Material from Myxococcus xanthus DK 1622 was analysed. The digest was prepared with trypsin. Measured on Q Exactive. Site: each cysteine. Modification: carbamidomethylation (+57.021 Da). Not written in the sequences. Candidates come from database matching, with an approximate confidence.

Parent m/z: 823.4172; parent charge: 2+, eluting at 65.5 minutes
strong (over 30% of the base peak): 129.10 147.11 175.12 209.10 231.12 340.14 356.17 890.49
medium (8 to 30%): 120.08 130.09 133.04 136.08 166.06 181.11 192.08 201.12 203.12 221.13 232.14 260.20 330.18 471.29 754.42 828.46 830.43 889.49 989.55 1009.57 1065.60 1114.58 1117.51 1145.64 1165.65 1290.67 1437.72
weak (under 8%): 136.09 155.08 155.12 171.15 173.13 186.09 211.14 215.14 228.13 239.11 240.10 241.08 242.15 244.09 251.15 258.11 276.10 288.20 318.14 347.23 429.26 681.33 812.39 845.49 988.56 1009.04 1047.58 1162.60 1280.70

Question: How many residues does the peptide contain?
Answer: 14 residues.

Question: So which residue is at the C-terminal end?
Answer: Lysine (K).

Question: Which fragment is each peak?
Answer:
mz,ion
147.11,y1 +K
260.20,y2 +L
845.49,y7
1047.58,y9 +AM
1162.60,y10 +D
1290.67,y11 +Q
1437.72,y12 +F
209.10,b2 +AH
356.17,b3 +F
129.10,y1-18
130.09,y1-17
828.46,y7-17
181.11,a2
120.08,imm(F)

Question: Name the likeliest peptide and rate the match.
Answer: AHFQDAMEETLILK (confidence 99%)

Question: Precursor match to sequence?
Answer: The calculated value is m/z 823.4163, and the resulting error is +1.0 ppm.

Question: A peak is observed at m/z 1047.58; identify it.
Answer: The ion observed at m/z 1047.58 is y9. It represents the last 9 residues (AMEETLILK), charge 1+.